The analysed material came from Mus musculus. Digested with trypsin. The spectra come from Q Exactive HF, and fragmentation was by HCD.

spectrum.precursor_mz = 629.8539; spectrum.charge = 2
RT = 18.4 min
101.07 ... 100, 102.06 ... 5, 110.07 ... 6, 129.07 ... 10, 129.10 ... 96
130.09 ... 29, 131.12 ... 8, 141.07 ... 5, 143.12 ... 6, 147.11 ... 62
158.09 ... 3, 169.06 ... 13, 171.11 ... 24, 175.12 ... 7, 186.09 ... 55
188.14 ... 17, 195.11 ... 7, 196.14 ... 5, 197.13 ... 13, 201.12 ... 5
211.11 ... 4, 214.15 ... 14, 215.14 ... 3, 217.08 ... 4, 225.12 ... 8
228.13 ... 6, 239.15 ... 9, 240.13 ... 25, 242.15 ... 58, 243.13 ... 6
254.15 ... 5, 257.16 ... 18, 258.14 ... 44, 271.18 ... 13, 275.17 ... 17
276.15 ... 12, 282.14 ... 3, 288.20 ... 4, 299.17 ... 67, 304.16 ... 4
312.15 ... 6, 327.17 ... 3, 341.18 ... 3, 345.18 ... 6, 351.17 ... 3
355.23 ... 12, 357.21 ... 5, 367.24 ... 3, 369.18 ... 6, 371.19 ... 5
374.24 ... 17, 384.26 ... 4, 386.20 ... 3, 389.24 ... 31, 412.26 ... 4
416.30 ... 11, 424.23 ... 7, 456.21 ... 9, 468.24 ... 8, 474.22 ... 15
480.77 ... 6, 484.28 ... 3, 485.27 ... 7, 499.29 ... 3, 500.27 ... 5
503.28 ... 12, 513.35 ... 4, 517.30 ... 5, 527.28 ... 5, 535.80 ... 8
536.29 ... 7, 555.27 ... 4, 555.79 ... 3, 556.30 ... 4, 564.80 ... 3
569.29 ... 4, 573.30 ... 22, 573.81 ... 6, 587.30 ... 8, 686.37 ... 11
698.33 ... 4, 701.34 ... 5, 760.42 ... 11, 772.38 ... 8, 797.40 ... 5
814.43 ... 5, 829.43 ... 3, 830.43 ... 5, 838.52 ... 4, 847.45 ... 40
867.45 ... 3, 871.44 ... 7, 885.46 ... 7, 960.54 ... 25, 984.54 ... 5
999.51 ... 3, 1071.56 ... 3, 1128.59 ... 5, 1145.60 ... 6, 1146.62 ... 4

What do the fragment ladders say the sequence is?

With m/z 629.8539 and charge 2+, the precursor has a neutral mass of 1257.693 Da.

y series, read from the C-terminus, starting from water plus a proton (19.018):
y1 147.11: +128.09 = K
y2 275.17: +128.06 = Q
y3 374.24: +99.07 = V
y4 503.28: +129.04 = E
y6 760.42: +257.14 = tentatively E + K, or R + T, order unknown
y7 847.45: +87.03 = S
y8 960.54: +113.09 = L/I
Step from the final y ion to the whole peptide (MH+): 298.16 = unidentified residues

b series (read from the N-terminus; start 1.007, a proton):
b2 171.11: +170.10 = tentatively A + V, or G + L/I, order unknown
b3 299.17: +128.06 = Q
b4 412.26: +113.09 = L/I
b5 499.29: +87.03 = S
b? 885.46: +386.17 = unidentified residues
b? 984.54: +99.08 = V
Spacing between the final b ion and MH+ minus water: 256.15 = tentatively K + Q, order unknown

Putting the steps together: (170.10 Da)QLS(257.14 Da)EVQK. This is not a full sequence. Leu and Ile weigh the same, so both are written L.

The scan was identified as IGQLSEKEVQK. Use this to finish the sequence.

- IG: calculated 170.106, observed 170.10
- EK: calculated 257.138, observed 257.14
Peptide mass: 1257.693 Da (calculated).

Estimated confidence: firm
Peaks accounted for: 101.07 imm Q | 102.06 imm E | 129.10 y1-H2O | 130.09 y1-NH3 | 143.12 a2 | 147.11 y1 | 171.11 b2 | 257.16 y2-H2O | 258.14 y2-NH3 | 271.18 a3 | 275.17 y2 | 282.14 b3-NH3 | 299.17 b3 | 327.17 int(SEK-H2O) | 345.18 int(SEK) | 357.21 y3-NH3 | 374.24 y3 | 384.26 a4 | 386.20 int(GQLS) | 412.26 b4 | 424.23 y7^2 | 474.22 int(SEKE) | 480.77 y8^2 | 485.27 y4-H2O | 499.29 b5 | 503.28 y4 | 535.80 y9-H2O^2 | 536.29 y9-NH3^2 | 564.80 y10-NH3^2 | 760.42 y6 | 829.43 y7-H2O | 830.43 y7-NH3 | 847.45 y7 | 867.45 b8-H2O | 885.46 b8 | 960.54 y8 | 984.54 b9 | 1071.56 y9-NH3 | 1128.59 y10-NH3 | 1145.60 y10